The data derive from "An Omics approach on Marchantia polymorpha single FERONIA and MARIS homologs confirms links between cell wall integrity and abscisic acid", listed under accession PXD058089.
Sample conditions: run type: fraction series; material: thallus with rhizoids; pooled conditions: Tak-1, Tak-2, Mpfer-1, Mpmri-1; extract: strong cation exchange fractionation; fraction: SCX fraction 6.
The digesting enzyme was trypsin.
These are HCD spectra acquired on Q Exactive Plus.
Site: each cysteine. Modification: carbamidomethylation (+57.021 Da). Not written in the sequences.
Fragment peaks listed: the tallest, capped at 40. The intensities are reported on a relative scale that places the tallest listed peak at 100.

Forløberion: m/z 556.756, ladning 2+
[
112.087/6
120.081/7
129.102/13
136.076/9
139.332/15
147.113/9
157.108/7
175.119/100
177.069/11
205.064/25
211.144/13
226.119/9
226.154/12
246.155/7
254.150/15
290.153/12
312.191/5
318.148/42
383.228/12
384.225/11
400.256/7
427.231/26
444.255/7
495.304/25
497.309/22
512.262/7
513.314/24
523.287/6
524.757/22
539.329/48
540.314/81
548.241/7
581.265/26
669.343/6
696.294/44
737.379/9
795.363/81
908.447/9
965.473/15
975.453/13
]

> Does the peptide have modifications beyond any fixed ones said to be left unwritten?
Yes, the peptide is modified: oxidation on M1.

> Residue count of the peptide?
A total of 9 residues.

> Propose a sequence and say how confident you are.
M(+15.99)GIVDNYER [very high, 99%]

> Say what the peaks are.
{"immonium R-NH3": 112.087, "immonium Y": 136.076, "y1-H2O+": 157.108, "y1+": 175.119, "a2+": 177.069, "b2+": 205.064, "b3-CH4SO+": 254.150, "a3+": 290.153, "b3+": 318.148, "p-CH4SO++": 524.757, "p-NH3++": 548.241, "y4+": 581.265, "y5+": 696.294, "y6+": 795.363, "y7+": 908.447, "y8+": 965.473}